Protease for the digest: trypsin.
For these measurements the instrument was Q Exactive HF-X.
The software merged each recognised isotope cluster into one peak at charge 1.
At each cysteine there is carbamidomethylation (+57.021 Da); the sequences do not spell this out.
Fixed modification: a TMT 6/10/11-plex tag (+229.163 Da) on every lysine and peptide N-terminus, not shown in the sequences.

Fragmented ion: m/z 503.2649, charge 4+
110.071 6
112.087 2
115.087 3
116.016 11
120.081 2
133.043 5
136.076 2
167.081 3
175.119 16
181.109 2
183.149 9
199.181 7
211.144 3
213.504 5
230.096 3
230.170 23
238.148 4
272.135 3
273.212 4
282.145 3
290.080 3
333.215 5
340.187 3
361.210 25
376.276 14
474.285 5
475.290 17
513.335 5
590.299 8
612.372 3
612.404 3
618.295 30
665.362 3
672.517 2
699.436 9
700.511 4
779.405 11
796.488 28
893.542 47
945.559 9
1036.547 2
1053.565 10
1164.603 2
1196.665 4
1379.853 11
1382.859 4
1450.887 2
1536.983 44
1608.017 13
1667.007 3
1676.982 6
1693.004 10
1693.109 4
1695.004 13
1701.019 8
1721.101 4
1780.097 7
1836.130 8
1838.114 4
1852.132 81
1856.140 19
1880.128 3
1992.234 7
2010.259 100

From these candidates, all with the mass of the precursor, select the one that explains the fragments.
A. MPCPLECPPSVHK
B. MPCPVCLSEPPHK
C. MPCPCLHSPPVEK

The answer is A.

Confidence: 99%
What each peak is:
mz,ion
110.071,Imm-H
133.043,Imm-C(cam)
230.170,whole tag
282.145,internal-PPS
333.215,a1+
340.187,internal-PLE
361.210,b1+
376.276,y1+
513.335,y2+
590.299,a3+
612.404,y3+
618.295,b3+
699.436,y4+
796.488,y5+
893.542,y6+
1036.547,y7-NH3+
1053.565,y7+
1164.603,y8-H2O+